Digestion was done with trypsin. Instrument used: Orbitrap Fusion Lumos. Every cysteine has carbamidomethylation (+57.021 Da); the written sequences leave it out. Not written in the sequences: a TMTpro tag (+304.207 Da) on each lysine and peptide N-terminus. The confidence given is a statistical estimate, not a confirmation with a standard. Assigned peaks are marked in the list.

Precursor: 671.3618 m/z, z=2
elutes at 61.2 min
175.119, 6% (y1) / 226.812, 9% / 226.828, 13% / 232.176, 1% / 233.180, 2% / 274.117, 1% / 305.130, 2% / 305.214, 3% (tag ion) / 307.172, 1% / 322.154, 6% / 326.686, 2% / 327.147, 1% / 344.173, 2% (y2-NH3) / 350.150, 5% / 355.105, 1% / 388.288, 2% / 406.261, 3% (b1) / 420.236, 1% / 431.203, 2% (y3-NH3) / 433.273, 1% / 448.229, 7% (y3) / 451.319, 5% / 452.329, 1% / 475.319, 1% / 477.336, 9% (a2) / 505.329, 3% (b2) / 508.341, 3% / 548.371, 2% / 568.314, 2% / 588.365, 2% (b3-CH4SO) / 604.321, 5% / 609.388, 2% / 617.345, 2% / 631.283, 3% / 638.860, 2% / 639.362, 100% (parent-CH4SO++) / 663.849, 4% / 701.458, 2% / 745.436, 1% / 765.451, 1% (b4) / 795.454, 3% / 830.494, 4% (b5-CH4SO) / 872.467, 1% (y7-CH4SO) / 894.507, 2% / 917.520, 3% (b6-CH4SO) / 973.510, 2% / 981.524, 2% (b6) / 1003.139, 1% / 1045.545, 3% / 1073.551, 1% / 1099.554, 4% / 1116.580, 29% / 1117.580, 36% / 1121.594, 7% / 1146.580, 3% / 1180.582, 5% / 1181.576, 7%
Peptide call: TVM[Oxidation]LESWR
Posterior probability: 90%
Other contenders: none found
Calculated mass: 1340.7083 Da | Share of listed intensity explained: 44% | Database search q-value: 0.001 | Measured neutral mass: 1340.709 Da | Residues the ladder does not order: M3-L4